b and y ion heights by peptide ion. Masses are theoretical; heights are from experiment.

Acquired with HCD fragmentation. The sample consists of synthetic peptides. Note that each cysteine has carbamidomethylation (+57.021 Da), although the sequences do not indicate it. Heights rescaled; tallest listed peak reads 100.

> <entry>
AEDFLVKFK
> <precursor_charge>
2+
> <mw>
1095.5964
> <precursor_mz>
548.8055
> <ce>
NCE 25
147.113 | 13% y1
201.087 | 65% b2
294.181 | 22% y2
316.114 | 49% b3
391.252 | 7% y6^2
422.276 | 30% y3
448.766 | 56% y7^2
463.182 | 15% b4
513.287 | 27% y8^2
521.345 | 37% y4
576.266 | 18% b5
634.429 | 39% y5
675.335 | 11% b6
781.497 | 37% y6
803.430 | 2% b7
896.524 | 100% y7
950.498 | 12% b8
1025.567 | 4% y8

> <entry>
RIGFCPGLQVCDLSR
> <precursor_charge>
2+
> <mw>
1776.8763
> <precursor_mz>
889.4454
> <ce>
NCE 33
175.119 | 50% y1
375.235 | 100% y3
634.313 | 25% b5
901.471 | 12% b8
1029.530 | 12% b9
1128.598 | 12% b10
1144.578 | 25% y10
1403.656 | 75% b12

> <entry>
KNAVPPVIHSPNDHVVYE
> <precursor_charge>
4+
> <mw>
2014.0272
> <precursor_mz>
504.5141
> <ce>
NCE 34
148.060 | 100% y1
243.145 | 9% b2
255.655 | 2% b5^2
304.182 | 6% b6^2
311.124 | 22% y2
314.182 | 12% b3
413.251 | 60% b4
478.787 | 8% b9^2
502.932 | 99% b14^3
510.303 | 13% b5
522.303 | 7% b10^2
535.955 | 32% b15^3
568.978 | 8% b16^3
627.851 | 3% b12^2
685.365 | 78% b13^2
706.425 | 14% b7
753.894 | 52% b14^2
803.428 | 4% b15^2
819.509 | 12% b8

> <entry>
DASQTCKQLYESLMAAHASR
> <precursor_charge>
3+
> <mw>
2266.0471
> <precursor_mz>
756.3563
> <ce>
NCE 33
175.119 | 40% y1
187.071 | 24% b2
235.627 | 15% y4^2
262.151 | 9% y2
271.146 | 11% y5^2
274.103 | 9% b3
306.664 | 14% y6^2
333.188 | 19% y3
372.185 | 18% y7^2
402.162 | 3% b4
428.727 | 7% y8^2
460.201 | 11% b8^2
470.247 | 35% y4
472.243 | 12% y9^2
503.210 | 5% b5
516.743 | 7% b9^2
536.764 | 4% y10^2
541.284 | 50% y5
598.274 | 5% b10^2
612.321 | 92% y6
662.796 | 8% b11^2
706.312 | 7% b12^2
738.867 | 3% y13^2
743.362 | 100% y7
791.335 | 4% b7
856.446 | 26% y8
882.930 | 7% y15^2
919.394 | 25% b8
933.453 | 8% y16^2
943.478 | 53% y9
1032.478 | 33% b9
1072.520 | 30% y10
1195.541 | 5% b10
1235.584 | 11% y11

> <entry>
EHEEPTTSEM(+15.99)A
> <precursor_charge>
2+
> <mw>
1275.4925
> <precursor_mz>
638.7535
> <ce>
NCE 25
237.090 | 100% y2
267.109 | 12% b2
366.133 | 15% y3
396.151 | 8% b3
453.165 | 24% y4
456.191 | 2% b8^2
520.712 | 22% b9^2
525.194 | 43% b4
554.213 | 18% y5
594.230 | 52% b10^2
622.247 | 3% b5
655.260 | 2% y6
723.294 | 21% b6
752.313 | 26% y7
824.342 | 34% b7
881.356 | 2% y8
911.374 | 24% b8
1010.398 | 2% y9
1040.417 | 75% b9
1187.452 | 2% b10

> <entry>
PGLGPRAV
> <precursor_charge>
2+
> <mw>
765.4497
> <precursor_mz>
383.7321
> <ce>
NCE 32
118.086 | 2% y1
155.081 | 32% b2
268.166 | 4% b3
289.674 | 1% b6^2
325.187 | 3% b4
442.277 | 9% y4
499.299 | 41% y5
612.383 | 25% y6
669.404 | 100% y7

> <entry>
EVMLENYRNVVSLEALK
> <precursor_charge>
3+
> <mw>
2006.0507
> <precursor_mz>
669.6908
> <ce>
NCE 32
147.113 | 26% y1
229.118 | 32% b2
260.197 | 15% y2
331.234 | 18% y3
360.159 | 6% b3
460.277 | 10% y4
564.840 | 5% y10^2
573.361 | 5% y5
646.372 | 13% y11^2
660.393 | 33% y6
674.340 | 3% b11^2
703.394 | 47% y12^2
759.461 | 25% y7
767.915 | 99% y13^2
824.457 | 83% y14^2
858.529 | 2% y8
889.977 | 100% y15^2
939.511 | 4% y16^2
972.572 | 3% y9

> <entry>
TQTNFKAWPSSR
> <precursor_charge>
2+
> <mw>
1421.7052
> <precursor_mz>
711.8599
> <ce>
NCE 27
175.119 | 5% y1
230.114 | 27% b2
331.161 | 7% b3
349.183 | 3% y3
445.204 | 5% b4
446.236 | 52% y4
489.761 | 2% y8^2
546.783 | 7% y9^2
592.273 | 11% b5
597.307 | 38% y10^2
632.315 | 33% y5
661.336 | 8% y11^2
703.352 | 100% y6
720.367 | 4% b6
791.405 | 16% b7
831.447 | 28% y7
977.484 | 13% b8
978.516 | 16% y8
1074.537 | 2% b9
1092.558 | 13% y9
1193.606 | 26% y10
1248.601 | 2% b11